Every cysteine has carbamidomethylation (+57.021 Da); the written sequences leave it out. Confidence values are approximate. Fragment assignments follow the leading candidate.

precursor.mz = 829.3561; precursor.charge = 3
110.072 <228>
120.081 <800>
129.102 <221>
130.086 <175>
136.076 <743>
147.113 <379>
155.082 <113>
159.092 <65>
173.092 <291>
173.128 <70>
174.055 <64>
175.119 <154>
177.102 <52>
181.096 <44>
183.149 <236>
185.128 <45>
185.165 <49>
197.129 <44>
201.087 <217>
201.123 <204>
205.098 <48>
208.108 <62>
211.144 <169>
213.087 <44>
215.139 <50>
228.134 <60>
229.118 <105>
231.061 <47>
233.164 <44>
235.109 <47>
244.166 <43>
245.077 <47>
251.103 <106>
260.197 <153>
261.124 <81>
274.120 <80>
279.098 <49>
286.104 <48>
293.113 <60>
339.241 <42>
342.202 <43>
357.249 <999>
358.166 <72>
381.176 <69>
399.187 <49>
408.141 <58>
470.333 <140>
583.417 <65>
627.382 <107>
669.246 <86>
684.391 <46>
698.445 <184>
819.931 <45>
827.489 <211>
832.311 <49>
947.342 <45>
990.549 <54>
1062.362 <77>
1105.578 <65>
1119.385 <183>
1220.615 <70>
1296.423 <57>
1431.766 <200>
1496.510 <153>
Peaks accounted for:
357.25,y_3
120.08,immonium F
136.08,immonium Y
147.11,y_1
173.09,a_2
183.15,internal LP-CO
110.07,immonium H
129.10,y_1-H2O
201.09,b_2
827.49,y_7
201.12,internal DL-CO
698.45,y_6
1119.39,b_10
130.09,y_1-NH3
211.14,internal LP
260.20,y_2
1496.51,b_13
470.33,y_4
251.10,internal YD-CO
229.12,internal DL
669.25,b_6
1062.36,b_9
1220.62,y_10
583.42,y_5
1105.58,y_9
293.11,internal YE
408.14,internal DYE
990.55,y_8
177.10,internal GF-CO
832.31,b_7
279.10,internal YD
205.10,internal GF
245.08,internal ED
231.06,internal DD
947.34,b_8
342.20,internal DLL
339.24,y_3-H2O
Top hit: AESEDHYDDGFDDYEDLLPLK
Estimated probability: 99%
Mods: none
Elemental formula: C109H152N24O43
Bond coverage: 16 of 20

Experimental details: The study's record names Spodoptera frugiperda and Trichoplusia ni. Conditions of this sample: strain: Sf21; material: cells; extract: tryptic peptides, high pH reversed-phase prefractionated; method: MaxQuant Andromeda peak list, HCD FTMS. The peptides come from proteins digested with trypsin. Processing: isotope clusters collapsed and converted to charge 1; other peaks left as measured.